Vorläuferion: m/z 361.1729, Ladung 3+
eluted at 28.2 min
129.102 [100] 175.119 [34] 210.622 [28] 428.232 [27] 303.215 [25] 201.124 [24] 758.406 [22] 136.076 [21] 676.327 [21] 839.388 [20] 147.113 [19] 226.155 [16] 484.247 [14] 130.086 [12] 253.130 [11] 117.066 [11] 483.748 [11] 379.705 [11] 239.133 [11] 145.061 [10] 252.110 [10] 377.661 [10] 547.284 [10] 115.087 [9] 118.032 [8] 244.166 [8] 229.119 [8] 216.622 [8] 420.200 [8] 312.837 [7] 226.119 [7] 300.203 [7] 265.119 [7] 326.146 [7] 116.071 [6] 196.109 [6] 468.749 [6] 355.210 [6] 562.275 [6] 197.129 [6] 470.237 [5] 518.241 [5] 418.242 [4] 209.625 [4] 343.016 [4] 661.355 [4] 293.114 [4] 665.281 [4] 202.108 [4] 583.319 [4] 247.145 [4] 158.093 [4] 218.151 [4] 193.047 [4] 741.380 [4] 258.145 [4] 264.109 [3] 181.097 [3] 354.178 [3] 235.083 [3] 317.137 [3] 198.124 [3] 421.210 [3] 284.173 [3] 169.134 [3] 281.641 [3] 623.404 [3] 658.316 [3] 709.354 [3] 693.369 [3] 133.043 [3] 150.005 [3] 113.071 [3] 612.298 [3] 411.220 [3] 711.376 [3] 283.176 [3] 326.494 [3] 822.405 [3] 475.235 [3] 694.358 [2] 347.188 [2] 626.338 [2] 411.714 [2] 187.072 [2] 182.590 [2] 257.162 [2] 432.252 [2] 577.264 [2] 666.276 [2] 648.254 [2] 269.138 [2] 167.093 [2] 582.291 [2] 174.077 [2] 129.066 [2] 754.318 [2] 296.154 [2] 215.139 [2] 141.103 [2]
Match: unidentified
Observed mass: 1080.497 Da

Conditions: Proteins were cut into peptides with trypsin. Fragmentation was carried out by HCD, with Orbitrap Exploris 480 as the instrument.